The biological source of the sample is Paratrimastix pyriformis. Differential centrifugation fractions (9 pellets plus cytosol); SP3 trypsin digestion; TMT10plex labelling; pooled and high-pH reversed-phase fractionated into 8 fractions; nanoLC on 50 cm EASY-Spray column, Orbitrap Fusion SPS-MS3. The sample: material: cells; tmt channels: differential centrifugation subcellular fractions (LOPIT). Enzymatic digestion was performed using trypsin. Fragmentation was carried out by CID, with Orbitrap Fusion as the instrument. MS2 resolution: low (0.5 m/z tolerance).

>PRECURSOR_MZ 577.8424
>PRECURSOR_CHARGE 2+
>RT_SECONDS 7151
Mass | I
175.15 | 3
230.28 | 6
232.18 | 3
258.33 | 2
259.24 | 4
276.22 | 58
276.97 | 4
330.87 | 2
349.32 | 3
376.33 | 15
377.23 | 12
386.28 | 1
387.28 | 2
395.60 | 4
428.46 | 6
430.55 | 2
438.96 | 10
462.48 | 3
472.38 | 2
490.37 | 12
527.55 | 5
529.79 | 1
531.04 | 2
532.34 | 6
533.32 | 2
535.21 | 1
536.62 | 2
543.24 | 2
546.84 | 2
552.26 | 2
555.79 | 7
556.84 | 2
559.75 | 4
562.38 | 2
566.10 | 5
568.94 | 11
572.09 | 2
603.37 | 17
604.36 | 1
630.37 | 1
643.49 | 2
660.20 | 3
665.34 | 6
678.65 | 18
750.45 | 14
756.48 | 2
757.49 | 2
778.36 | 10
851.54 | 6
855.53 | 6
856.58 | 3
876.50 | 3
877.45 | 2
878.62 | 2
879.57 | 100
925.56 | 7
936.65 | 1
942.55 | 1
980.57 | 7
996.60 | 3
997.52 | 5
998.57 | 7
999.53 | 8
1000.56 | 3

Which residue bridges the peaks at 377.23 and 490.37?
The gap amounts to 113.14; the matching residue is leucine or isoleucine (L/I) at residue mass 113.08.

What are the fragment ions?
175.15 -> y1 +R | 276.22 -> y2 +T | 552.26 -> y4 +FE | 665.34 -> y5 +I | 778.36 -> y6 +I | 377.23 -> b1 +(tmt)-F | 490.37 -> b2 +I | 603.37 -> b3 +I | 750.45 -> b4 +F | 879.57 -> b5 +E | 980.57 -> b6 +T | 349.32 -> a1 | 851.54 -> a5 | 568.94 -> precursor-H2O++ | 604.36 -> b3 M+1

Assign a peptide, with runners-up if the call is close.
(tmt)-FIIFETR
Conf.: 99%